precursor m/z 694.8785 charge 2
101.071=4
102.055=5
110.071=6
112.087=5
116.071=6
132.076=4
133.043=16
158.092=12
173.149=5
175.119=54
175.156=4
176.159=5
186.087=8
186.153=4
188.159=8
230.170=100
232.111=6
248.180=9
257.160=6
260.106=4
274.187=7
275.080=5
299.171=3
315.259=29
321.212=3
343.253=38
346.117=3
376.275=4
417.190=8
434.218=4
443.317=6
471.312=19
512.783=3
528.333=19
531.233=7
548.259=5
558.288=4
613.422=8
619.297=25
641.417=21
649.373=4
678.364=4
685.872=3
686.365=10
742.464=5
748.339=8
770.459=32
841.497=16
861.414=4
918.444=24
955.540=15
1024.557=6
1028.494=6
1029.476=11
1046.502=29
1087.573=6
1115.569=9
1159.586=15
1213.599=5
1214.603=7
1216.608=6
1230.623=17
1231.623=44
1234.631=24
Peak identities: intact tag at 230.17 | y1 at 175.12 | b1 at 343.25 | b5 at 770.46 | a1 at 315.26 | y9 at 1046.50 | y5 at 619.30 | y8 at 918.44 | b4 at 641.42 | b3 at 528.33 | b2 at 471.31 | imm. C(cam) at 133.04 | b6 at 841.50 | b7 at 955.54 | y1-NH3 at 158.09 | y9-NH3 at 1029.48 | precursor-NH3++ at 686.37 | b8 at 1115.57 | y6 at 748.34 | a4 at 613.42 | int QG at 186.09 | y3-NH3 at 417.19 | y4-NH3 at 531.23 | y2 at 274.19 | int C[+57.0215]V-CO at 232.11 | a8 at 1087.57 | y9-H2O at 1028.49 | a2 at 443.32 | y2-NH3 at 257.16 | a5 at 742.46 | imm. R-NH3 at 112.09 | int NC[+57.0215] at 275.08 | imm. E at 102.06 | y4 at 548.26 | int C[+57.0215]V at 260.11 | y3 at 434.22 | imm. Q at 101.07 | int ANC[+57.0215] at 346.12 | int QGL at 299.17 | precursor-H2O++ at 685.87
Best candidate: [+229.1629]-LQGLEANC[+57.0215]VR, probability 99%
PTMs: a TMT 6/10/11-plex tag on the N-terminus and carbamidomethylation on C8
Chemical formula: C55[13C]4H102N17[15N]O18S
Calculated mass: 1387.7445 Da
Mass error: -1.5 ppm
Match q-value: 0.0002
Source protein: Pre-B-cell leukemia transcription factor-interacting protein 1 (Pbxip1, Q3TVI8)
Taxon: Mus musculus

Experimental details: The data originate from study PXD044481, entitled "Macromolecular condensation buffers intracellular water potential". The biological material was derived from Mus musculus. Sample details: material: primary lung fibroblasts; tmt channels: control, hypoosmotic, hyperosmotic, low temperature, high temperature (duplicates) mixed in one run. Proteins were digested with trypsin. The instrument was Q Exactive, and the fragmentation method was HCD.